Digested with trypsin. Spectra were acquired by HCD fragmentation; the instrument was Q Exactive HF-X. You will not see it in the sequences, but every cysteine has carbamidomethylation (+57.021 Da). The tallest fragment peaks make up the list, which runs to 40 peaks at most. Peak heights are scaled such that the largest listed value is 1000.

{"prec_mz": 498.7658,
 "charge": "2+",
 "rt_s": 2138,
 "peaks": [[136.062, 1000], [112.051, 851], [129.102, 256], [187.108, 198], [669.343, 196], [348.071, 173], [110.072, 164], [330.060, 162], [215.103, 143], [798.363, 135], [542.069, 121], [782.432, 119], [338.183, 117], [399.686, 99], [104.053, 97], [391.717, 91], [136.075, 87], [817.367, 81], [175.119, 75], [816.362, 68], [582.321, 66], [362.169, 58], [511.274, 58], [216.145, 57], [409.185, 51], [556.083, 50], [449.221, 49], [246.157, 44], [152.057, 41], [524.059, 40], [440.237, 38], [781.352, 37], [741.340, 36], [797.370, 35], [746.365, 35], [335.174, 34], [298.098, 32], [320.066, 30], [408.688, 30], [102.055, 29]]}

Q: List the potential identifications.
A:
1. DVLSAAHQR (confidence 99%)

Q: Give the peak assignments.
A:
ion	m/z
y1	175.119
y3	440.237
y4	511.274
y6	669.343
y6²⁺	335.174
y7	782.432
y7²⁺	391.717
b2	215.103
a2	187.108
imm. H	110.072

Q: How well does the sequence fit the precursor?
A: The computed m/z is 498.7647; the error is therefore +2.2 ppm.

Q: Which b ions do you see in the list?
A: b2.